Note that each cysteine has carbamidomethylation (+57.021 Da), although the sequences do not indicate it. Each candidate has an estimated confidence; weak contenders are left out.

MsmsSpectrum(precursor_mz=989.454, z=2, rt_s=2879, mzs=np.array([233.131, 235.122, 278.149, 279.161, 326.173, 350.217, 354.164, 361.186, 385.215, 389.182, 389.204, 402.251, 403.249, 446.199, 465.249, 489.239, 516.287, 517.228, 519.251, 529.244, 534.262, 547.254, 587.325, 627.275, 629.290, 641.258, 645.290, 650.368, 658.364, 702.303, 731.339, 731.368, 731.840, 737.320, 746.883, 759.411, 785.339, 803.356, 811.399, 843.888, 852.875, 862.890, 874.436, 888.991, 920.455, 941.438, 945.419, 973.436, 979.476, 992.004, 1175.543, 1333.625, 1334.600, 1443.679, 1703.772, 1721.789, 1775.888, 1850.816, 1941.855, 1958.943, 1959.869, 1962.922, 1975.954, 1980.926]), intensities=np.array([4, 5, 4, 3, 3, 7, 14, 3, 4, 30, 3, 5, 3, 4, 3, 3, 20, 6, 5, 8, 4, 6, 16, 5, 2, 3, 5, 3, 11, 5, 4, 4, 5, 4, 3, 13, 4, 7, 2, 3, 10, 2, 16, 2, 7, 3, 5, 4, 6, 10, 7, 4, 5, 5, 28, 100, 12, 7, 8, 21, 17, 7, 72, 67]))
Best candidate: [+27.9949]-VEPYQGTWDDTAANNIR (90%)
PTMs: formylation on the N-terminus; Formula: C85H124N24O31; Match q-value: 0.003; Measured neutral mass: 1976.893 Da; Order not shown by the fragments: W8-D9, N14-R17
Fragment matches: 516.287 is y4; 587.325 is y5; 658.364 is y6; 759.411 is y7; 874.436 is y8; 1175.543 is y10; 1333.625 is y12; 731.339 is y13^2; 1721.789 is y15; 1850.816 is y16; 354.164 is b3; 517.228 is b4; 645.290 is b5; 702.303 is b6; 803.356 is b7; 385.215 is y3-17; 1703.772 is y15-18; 852.875 is y15-17^2; 627.275 is b5-18; 785.339 is b7-18; 326.173 is a3; 389.182 is internal-PYQ; 547.254 is internal-PYQGT; 731.840 is y13^2 13C

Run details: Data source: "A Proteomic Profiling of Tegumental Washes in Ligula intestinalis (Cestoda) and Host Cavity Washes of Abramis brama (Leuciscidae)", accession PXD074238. Digestion of the proteins employed trypsin. Recorded on timsTOF Pro.